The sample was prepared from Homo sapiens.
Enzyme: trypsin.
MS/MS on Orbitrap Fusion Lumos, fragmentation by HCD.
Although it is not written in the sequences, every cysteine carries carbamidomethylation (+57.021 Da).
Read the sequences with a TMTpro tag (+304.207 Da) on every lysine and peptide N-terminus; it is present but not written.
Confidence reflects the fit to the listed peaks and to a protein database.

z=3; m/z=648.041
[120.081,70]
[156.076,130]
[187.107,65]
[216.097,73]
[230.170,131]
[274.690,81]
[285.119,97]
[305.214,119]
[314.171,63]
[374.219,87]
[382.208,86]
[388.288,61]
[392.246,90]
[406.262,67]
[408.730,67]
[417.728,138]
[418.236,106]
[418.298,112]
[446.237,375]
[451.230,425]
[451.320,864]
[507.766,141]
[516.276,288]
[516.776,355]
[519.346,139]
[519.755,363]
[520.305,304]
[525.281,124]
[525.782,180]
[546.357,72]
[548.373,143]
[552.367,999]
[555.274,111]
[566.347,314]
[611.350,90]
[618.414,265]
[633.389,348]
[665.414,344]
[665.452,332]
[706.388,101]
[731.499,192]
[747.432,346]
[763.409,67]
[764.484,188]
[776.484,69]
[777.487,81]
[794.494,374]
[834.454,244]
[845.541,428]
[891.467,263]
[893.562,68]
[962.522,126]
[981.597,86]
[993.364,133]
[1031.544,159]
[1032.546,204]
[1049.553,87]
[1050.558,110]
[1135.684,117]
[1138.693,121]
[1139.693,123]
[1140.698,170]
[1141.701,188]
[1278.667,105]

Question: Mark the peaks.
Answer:
  451.320 y1 +K
  552.367 y2 +T
  665.452 y3 +I
  794.494 y4 +E
  893.562 y5 +V
  392.246 b1 +S
  520.305 b2 +Q
  633.389 b3 +L
  747.432 b4 +N
  962.522 b6 +SQ
  1049.553 b7 +S
  776.484 y4-H2O
  1031.544 b7-H2O
  305.214 tag ion
  1032.546 b7-H2O 13C
  1050.558 b7 13C

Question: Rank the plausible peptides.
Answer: SQLNSQSVEITK (high, 99%)